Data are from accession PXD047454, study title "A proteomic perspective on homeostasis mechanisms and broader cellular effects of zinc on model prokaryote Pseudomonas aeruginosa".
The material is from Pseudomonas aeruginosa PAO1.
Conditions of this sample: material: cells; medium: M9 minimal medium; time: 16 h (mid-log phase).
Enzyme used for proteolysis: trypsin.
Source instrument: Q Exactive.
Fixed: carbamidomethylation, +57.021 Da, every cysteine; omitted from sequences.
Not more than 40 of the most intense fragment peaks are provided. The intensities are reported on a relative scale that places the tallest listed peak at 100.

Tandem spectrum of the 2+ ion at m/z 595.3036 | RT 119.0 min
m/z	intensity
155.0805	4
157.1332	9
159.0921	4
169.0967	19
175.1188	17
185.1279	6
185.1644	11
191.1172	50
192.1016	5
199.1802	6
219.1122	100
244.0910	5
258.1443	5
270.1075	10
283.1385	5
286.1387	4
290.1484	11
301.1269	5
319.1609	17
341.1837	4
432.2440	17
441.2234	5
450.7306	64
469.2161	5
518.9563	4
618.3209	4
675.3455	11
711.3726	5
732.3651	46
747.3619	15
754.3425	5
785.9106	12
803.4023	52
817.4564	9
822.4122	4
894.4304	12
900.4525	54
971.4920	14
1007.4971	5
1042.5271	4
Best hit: FAAPAGGWLGDK
Confidence: 99%
Modifications: none
Formula: C56H80N14O15
Theoretical neutral mass: 1188.5928 Da
Cleavages seen: 9 of 11
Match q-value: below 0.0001
Organism: Pseudomonas aeruginosa
Observed mass: 1188.593 Da
Order taken from the database: G10-K12
Matched peaks: 219.1122 -> b2, 450.7306 -> y9++, 900.4525 -> y9, 803.4023 -> y8, 191.1172 -> a2, 732.3651 -> y7, 169.0967 -> int(AP), 319.1609 -> y3, 432.2440 -> y4, 971.4920 -> y10, 290.1484 -> b3, 675.3455 -> y6, 301.1269 -> int(GGW), 283.1385 -> int(PAGG), 469.2161 -> int(PAGGW), 159.0921 -> immonium W, 1042.5271 -> y11, 618.3209 -> y5, 286.1387 -> int(LGD)